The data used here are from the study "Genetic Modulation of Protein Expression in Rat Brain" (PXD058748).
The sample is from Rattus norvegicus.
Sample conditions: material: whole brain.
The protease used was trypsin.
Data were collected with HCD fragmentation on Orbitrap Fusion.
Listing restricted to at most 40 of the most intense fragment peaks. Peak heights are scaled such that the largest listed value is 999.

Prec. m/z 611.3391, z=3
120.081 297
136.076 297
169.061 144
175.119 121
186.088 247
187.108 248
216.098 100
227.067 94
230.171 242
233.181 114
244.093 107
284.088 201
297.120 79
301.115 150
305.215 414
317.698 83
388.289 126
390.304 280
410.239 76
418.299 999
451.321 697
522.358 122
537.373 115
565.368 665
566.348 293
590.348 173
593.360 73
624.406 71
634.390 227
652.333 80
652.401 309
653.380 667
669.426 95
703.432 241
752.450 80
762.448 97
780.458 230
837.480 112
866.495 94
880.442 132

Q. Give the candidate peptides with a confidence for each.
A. [+304.2071]-LFSQGQDVSDK[+304.2071]
Certainty: very high, 99%

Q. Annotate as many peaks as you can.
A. imm. F = 120.081, internal QG = 186.088, internal VS = 187.108, internal SQ = 216.098, internal QD = 244.093, internal GQD = 301.115, intact tag = 305.215, a1 = 390.304, b1 = 418.299, y1 = 451.321, a2 = 537.373, b2 = 565.368, y2 = 566.348, a3 = 624.406, b3-H2O = 634.390, b3 = 652.401, y3 = 653.380, y4 = 752.450, b4-H2O = 762.448, b4 = 780.458, b5 = 837.480

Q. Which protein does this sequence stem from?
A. Afadin (Afdn, O35889), residues 1802 to 1812; number of other genes with the same peptide: 1.

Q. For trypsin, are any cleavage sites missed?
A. Count: 0.